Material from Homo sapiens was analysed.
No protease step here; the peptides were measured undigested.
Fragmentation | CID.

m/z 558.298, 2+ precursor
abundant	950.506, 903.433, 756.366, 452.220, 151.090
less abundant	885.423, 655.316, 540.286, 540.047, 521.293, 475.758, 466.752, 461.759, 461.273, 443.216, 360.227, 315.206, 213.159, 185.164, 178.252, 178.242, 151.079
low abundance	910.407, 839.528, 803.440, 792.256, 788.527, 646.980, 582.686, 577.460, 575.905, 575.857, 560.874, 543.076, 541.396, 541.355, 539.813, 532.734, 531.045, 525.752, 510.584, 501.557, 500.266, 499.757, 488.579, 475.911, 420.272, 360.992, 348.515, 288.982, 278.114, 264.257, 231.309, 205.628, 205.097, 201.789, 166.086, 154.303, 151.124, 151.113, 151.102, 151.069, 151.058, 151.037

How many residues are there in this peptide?
It contains 9 residues.

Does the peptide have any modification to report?
The answer is no.

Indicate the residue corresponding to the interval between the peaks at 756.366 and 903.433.
The two peaks differ by 147.067; this matches phenylalanine (F), residue mass 147.068.

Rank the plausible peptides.
VLFTGREFF (very strong)

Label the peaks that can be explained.
y_1 (166.09) | y_5 (655.32) | y_6 (756.37) | y_7 (903.43) | y_7++ (452.22) | b_2 (213.16) | b_3 (360.23) | b_4 (461.27) | b_7 (803.44) | b_8 (950.51) | b_8++ (475.76) | y_7-H2O (885.42) | y_7-H2O++ (443.22) | y_8-H2O++ (499.76) | b_8-H2O++ (466.75) | a_2 (185.16)

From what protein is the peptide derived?
N(G),N(G)-dimethylarginine dimethylaminohydrolase 1 (DDAH1, O94760), residues 131 to 139 (shared; other genes: 1).